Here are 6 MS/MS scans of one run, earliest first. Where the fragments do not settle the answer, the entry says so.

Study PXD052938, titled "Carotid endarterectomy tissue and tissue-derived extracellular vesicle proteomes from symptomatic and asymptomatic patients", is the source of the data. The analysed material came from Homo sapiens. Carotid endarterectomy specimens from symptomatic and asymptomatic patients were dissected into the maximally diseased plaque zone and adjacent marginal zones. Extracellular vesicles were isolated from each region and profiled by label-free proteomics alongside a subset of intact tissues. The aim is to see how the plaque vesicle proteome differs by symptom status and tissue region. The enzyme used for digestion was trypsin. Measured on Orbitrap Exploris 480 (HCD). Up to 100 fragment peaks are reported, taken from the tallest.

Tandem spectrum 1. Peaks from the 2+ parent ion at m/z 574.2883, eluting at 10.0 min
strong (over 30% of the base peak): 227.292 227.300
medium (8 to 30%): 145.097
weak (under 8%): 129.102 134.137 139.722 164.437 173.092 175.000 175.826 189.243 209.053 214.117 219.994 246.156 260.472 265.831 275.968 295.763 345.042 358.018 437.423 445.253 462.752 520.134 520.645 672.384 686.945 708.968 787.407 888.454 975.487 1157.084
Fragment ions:
  246.156 y2
  445.253 y4
  672.384 y6
  787.407 y7
  888.454 y8
  975.487 y9
  173.092 b2
  145.097 a2
Peptide: TASTN[Deamidated]NIAQAR, probability 95%
From protein: Guanine nucleotide-binding protein G(I)/G(S)/G(O) subunit gamma-12 (GNG12, Q9UBI6)
Position in protein: 5-15
Residues the ladder does not order: T1-A2, N6-I7, A8-Q9, A10-R11

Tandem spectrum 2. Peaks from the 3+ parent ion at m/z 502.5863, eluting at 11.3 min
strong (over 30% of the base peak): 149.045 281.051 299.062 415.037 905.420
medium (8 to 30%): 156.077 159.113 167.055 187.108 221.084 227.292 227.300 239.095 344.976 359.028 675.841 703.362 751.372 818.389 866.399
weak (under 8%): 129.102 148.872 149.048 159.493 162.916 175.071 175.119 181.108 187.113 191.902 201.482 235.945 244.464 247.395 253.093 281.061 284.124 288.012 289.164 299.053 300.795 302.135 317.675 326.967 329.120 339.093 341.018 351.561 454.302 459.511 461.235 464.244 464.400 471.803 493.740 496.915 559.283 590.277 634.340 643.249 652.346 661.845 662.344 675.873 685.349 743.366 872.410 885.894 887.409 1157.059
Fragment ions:
  156.077 y1
  289.164 y5++
  634.340 y6
  317.675 y6++
  652.346 y12++
  464.244 y13+++
  559.283 b5
  743.366 b7
  872.410 b8
  675.841 b13++
  175.071 a2
  496.915 p-NH3+++
Peptide: DSSRLPSEGPRPAH, probability 85% or anything else, probability 15%
From protein: Flavin reductase (NADPH) (BLVRB, P30043)
Position in protein: 36-49
Residues the ladder does not order: S3-L5, P6-S7, P10-A13

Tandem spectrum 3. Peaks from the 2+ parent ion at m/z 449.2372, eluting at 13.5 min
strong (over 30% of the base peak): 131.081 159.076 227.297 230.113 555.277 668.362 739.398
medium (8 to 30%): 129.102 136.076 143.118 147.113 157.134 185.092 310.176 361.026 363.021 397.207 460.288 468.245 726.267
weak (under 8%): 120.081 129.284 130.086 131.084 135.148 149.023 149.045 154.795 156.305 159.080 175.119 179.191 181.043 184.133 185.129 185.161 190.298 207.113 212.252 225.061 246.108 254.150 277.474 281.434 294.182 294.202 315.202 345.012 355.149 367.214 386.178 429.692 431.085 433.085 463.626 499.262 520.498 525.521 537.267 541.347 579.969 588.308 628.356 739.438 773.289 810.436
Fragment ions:
  147.113 y1
  310.176 y2
  397.207 y3
  468.245 y4
  555.277 y5
  668.362 y6
  739.398 y7
  810.436 y8
  159.076 b2
  230.113 b3
  129.102 y1-H2O
  130.086 y1-NH3
  537.267 y5-H2O
  131.081 a2
  157.134 internal AL-CO
  185.129 internal AL
  246.108 internal SAS
  136.076 immonium Y
Peptide: SAALSASYK, probability 99%
From protein: Apolipoprotein B-100 (APOB, P04114)
Position in protein: 1844-1852
Residues the ladder does not order: none

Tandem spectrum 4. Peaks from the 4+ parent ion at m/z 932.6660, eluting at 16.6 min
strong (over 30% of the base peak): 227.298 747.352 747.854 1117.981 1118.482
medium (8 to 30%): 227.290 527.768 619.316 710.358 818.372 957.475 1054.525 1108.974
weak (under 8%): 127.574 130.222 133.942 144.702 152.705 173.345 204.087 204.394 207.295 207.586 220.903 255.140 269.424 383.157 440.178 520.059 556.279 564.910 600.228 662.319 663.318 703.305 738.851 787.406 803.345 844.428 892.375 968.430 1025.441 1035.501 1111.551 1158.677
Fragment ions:
  619.316 y6
  787.406 y8
  844.428 y9
  957.475 y10
  1054.525 y11
  527.768 y11++
  1111.551 y12
  556.279 y12++
  662.319 y14++
  747.352 y16++
  710.358 b8
  818.372 b18++
  1025.441 b22++
  1117.981 b24++
  1108.974 b24-H2O++
  383.157 internal P[Oxidation]GPD
  440.178 internal P[Oxidation]GPDG
  600.228 internal P[Oxidation]GEDGQ
  747.854 y16++ isotope
  1118.482 b24++ isotope
Peptide: VGDRGPAGP[Oxidation]P[Oxidation]GGP[Oxidation]GDKGDP[Oxidation]GEDGQP[Oxidation]GPDGPP[Oxidation]GPAGTTGQR, probability 35% or anything else, probability 65%

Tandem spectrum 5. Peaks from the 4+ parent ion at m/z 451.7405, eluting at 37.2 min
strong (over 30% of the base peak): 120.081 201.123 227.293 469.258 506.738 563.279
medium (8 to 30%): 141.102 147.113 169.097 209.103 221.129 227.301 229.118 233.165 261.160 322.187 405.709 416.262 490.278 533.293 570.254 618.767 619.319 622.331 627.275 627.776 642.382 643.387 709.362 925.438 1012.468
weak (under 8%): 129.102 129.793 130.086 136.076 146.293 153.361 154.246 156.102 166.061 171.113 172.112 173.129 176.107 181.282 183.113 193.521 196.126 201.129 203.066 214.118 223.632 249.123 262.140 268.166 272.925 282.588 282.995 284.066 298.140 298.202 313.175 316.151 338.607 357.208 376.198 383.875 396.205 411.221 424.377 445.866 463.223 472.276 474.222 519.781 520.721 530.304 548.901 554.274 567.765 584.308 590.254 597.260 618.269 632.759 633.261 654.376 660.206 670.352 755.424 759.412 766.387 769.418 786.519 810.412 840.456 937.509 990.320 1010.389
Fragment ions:
  147.113 y1
  262.140 y2
  533.293 y5
  670.352 y6
  769.418 y7
  840.456 y8
  937.509 y9
  469.258 y9++
  313.175 y9+++
  519.781 y10++
  209.103 b2
  322.187 b3
  490.278 b5
  619.319 b6
  766.387 b7
  129.102 y1-H2O
  130.086 y1-NH3
  584.308 y11-H2O++
  268.166 internal PAV
  298.140 internal PAE
  316.151 internal SLD
  411.221 internal LPAE
  120.081 immonium F
Peptide: AHLPAEFTPAVHASLDK, probability 99%
From protein: Hemoglobin subunit alpha (HBA1, P69905)
Position in protein: 112-128
Residues the ladder does not order: A1-H2, P4-A5, A13-L15

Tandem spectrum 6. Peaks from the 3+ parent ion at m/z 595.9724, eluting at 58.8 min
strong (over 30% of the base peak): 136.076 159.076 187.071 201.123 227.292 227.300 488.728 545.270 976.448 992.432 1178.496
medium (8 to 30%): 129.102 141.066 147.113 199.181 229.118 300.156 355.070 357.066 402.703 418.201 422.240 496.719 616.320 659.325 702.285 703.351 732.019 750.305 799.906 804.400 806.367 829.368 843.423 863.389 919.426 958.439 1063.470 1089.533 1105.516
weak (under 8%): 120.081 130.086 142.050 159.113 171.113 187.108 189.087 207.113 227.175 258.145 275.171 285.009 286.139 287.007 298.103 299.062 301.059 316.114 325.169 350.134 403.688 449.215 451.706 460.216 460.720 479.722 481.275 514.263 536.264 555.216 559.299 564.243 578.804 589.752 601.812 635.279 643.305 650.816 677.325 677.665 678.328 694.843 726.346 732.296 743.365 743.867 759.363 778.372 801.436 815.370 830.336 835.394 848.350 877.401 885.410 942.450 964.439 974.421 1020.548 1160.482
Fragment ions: no assignments
Peptide: none found